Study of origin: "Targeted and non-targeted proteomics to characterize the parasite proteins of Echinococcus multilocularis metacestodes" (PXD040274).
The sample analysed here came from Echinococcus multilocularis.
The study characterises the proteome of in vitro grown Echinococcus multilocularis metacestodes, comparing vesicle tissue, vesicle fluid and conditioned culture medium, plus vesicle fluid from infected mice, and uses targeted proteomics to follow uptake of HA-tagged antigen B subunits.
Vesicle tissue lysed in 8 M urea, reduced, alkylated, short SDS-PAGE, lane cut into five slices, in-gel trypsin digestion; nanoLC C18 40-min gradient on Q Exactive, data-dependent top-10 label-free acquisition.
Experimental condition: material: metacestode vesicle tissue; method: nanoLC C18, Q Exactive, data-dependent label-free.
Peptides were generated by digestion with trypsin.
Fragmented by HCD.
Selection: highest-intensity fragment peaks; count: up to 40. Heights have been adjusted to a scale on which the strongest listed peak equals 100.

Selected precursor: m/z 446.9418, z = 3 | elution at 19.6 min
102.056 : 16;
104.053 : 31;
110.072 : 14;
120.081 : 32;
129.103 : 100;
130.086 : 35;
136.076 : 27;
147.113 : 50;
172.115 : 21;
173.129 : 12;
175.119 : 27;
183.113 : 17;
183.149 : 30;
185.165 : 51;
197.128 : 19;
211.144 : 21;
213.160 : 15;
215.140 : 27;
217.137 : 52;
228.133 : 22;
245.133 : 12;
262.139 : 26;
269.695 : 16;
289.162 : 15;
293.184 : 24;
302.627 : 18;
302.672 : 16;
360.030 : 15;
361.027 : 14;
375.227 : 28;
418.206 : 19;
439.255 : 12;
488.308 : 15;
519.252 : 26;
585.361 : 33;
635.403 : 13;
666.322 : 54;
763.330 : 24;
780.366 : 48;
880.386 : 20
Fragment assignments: y(1) = 147.113, y(2) = 262.139, y(3) = 375.227, y(4) = 488.308, y(5) = 585.361, y(5)(2+) = 293.184, y(1)-H2O = 129.103, y(1)-NH3 = 130.086, b(2)-NH3 = 183.113, b(6)-H2O = 635.403, PILD internal = 439.255
Best candidate: AKRPLSTPILDK
P(correct): 0.90
Chemical formula: C60H107N17O17
Error: +0.4 ppm
Intensity explained: 33%
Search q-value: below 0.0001
Neutral mass: 1337.804 Da
Another precursor seems to contribute: INFTENR [z=2] - y(1) = 175.119, b(2) = 228.133, y(2) = 289.162, y(3) = 418.206, y(4) = 519.252, y(5) = 666.322, y(6) = 780.366